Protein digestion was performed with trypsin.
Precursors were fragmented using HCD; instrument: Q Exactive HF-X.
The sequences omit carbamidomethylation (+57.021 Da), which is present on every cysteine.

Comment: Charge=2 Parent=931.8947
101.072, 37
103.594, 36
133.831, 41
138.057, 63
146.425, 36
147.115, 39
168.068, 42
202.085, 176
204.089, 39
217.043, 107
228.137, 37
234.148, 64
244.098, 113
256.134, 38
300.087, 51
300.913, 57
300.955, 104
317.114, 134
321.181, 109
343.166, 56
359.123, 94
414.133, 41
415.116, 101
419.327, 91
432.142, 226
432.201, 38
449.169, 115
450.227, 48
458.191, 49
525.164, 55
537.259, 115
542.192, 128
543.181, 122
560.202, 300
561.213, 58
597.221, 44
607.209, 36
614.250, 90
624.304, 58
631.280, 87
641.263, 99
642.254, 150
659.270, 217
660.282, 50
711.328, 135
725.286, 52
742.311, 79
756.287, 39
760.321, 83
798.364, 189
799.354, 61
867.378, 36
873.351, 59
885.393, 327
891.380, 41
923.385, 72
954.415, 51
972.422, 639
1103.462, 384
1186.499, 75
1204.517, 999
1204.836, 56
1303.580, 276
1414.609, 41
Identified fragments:
Imm-Q	101.072
y1	147.115
b2	202.085
int QV	228.137
y2	234.148
int DQ	244.098
b3-NH3	300.087
b3	317.114
y3	321.181
int DQV	343.166
int DDQ	359.123
b4-H2O	414.133
b4-NH3	415.116
b4	432.142
y4	450.227
int DDQV	458.191
y5	537.259
b5-H2O	542.192
b5-NH3	543.181
b5	560.202
a6	631.280
b6-H2O	641.263
b6	659.270
y7	711.328
b7-H2O	742.311
b7	760.321
y8	798.364
y9-H2O	867.378
b8-H2O	873.351
y9	885.393
precursor-NH3++	923.385
y10-H2O	954.415
y10	972.422
y11	1103.462
y12-H2O	1186.499
y12	1204.517
y13	1303.580
y14-NH3	1414.609
Best match: SNDDQVTMSSSSSSESSK (firm, 99%)
Elemental formula: C69H115N21O37S
Calculated monoisotopic mass: 1861.7483 Da
Cleavages seen: 15 of 17
Protein match: LysM domain-containing protein (CKN69_10475, A0A7Z8CXA0)
Observed mass: 1861.775 Da
Residues the ladder does not order: S1-N2